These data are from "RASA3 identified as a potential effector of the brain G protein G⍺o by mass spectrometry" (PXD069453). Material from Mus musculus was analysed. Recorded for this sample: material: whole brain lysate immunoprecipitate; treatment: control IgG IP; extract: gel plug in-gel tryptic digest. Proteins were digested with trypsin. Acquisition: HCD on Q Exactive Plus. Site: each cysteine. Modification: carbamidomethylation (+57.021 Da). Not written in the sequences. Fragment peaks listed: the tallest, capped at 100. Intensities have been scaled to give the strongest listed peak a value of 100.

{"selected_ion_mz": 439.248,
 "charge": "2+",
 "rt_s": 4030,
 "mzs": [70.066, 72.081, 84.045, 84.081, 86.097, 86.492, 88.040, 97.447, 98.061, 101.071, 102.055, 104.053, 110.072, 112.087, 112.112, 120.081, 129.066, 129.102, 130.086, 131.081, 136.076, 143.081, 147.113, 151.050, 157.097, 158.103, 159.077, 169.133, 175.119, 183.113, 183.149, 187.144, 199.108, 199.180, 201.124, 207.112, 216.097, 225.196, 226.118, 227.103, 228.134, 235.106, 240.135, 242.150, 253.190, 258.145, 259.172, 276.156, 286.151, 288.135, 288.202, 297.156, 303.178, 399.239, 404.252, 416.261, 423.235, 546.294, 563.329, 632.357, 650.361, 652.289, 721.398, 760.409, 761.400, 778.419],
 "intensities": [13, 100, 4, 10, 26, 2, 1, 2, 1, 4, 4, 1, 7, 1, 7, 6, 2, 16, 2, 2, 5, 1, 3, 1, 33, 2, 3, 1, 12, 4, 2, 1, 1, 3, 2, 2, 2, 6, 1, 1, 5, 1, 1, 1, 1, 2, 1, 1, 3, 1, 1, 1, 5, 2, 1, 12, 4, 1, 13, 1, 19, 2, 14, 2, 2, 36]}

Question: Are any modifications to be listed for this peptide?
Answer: Nope.

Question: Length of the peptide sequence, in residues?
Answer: 8 residues.

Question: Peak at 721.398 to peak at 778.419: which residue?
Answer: With a residue mass of 57.021, glycine (G) matches the gap of 57.021.

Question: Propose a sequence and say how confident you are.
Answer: VGASFLQR - 99%

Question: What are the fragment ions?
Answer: 72.08 (immonium V); 778.42 (y7); 157.10 (b2); 86.10 (immonium L/I); 650.36 (y5); 129.10 (a2); 721.40 (y6); 563.33 (y4); 175.12 (y1); 416.26 (y3); 120.08 (immonium F); 228.13 (b3); 303.18 (y2); 84.05 (immonium Q-NH3); 101.07 (immonium Q); 159.08 (AS internal); 286.15 (y2-NH3); 760.41 (y7-H2O); 129.07 (GA internal); 207.11 (SF-CO internal); 216.10 (GAS internal); 761.40 (y7-NH3); 131.08 (AS-CO internal); 399.24 (y3-NH3); 297.16 (b4-H2O); 235.11 (SF internal); 632.36 (y5-H2O); 112.09 (immonium R-NH3); 242.15 (LQ internal)

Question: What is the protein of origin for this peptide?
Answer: Aspartate aminotransferase, mitochondrial (Got2, P05202), residues 140 to 147.

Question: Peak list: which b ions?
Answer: b2 and b3.

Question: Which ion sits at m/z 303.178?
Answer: m/z 303.178 is assigned as y2, that is, the last 2 residues (QR), charge 1+.